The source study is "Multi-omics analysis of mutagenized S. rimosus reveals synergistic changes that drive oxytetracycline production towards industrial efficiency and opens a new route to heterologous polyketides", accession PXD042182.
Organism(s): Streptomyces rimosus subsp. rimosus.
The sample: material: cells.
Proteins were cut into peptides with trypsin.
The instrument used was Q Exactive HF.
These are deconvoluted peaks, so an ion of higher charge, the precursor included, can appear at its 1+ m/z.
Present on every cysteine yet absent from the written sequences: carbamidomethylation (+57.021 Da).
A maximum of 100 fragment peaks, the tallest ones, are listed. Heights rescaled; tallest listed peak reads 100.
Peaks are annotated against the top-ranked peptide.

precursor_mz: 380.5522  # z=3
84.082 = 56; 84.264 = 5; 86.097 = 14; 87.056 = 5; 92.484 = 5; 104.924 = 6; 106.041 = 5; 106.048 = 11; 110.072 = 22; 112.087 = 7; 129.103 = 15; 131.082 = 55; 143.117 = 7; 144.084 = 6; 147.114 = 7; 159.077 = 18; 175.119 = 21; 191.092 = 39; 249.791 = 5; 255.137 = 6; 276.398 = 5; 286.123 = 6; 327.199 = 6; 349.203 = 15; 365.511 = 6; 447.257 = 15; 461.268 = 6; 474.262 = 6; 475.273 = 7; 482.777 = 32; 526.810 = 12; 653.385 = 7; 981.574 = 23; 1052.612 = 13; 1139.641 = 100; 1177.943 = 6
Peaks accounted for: y1 (175.119) | y6 (653.385) | y6++ (327.199) | y9 (981.574) | y10 (1052.612) | y10++ (526.810) | b2 (159.077) | y8-NH3++ (447.257) | y9-NH3++ (482.777) | b10-H2O++ (474.262) | a2 (131.082) | prec (1139.641) | immonium R-NH3 (112.087)
Top hit: SAATRPAGRPR
Certainty: probable, 90%
Modifications: none | Theoretical neutral mass: 1138.6319 Da | Share of listed intensity explained: 54% | From protein: Class I SAM-dependent methyltransferase (SRIMR7_25315, A0ABY3Z659) | Residues: 282-292 | Neutral mass: 1138.635 Da